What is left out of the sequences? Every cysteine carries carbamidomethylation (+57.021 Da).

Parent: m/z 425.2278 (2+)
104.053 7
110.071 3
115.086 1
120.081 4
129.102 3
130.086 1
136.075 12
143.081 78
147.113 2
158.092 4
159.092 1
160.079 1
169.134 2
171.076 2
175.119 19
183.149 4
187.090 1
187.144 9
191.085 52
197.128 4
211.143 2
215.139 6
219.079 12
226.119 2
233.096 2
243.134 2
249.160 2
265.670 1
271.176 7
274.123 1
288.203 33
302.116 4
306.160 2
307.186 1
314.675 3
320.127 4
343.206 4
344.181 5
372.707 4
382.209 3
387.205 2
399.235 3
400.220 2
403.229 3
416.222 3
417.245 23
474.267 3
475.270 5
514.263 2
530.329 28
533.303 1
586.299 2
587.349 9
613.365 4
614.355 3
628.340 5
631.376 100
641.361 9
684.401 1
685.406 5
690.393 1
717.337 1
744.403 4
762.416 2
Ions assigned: 175.119 y(1)+ +R | 288.203 y(2)+ +I | 417.245 y(3)+ +E | 530.329 y(4)+ +L | 265.670 y(4)++ | 631.376 y(5)+ +T | 762.416 y(6)+ +M | 219.079 b(2)+ +SM | 320.127 b(3)+ +T | 158.092 y(1)-NH3+ | 271.176 y(2)-NH3+ | 399.235 y(3)-H2O+ | 400.220 y(3)-NH3+ | 613.365 y(5)-H2O+ | 614.355 y(5)-NH3+ | 307.186 y(5)-H2O++ | 744.403 y(6)-H2O+ | 372.707 y(6)-H2O++ | 302.116 b(3)-H2O+ | 191.085 a(2)+ | 416.222 precursor-H2O++ | 187.144 TL-CO internal | 197.128 TL-H2O internal | 215.139 TL internal | 233.096 MT internal | 243.134 LE internal | 344.181 TLE internal | 104.053 immonium M
Proposed peptides:
1. SMTLEIR [99%]
Formula: C35H64N10O12S
Theoretical neutral mass: 848.4426 Da
Mass error: -1.8 ppm
Intensity explained: 65%
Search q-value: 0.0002
Source protein: Succinate dehydrogenase [ubiquinone] flavoprotein subunit, mitochondrial (SDHA, P31040)
Protein positions: 346-352
Order not shown by the fragments: none

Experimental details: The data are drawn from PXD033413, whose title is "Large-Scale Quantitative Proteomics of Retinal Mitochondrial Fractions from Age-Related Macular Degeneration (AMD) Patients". The sample was obtained from Homo sapiens. Recorded for this sample: material: retinal pigment epithelium, organelle-enriched fraction; clinical group: early AMD (Minnesota Grading System stage 2). The protein sample was treated with trypsin for digestion. Instrument: Orbitrap Fusion Lumos.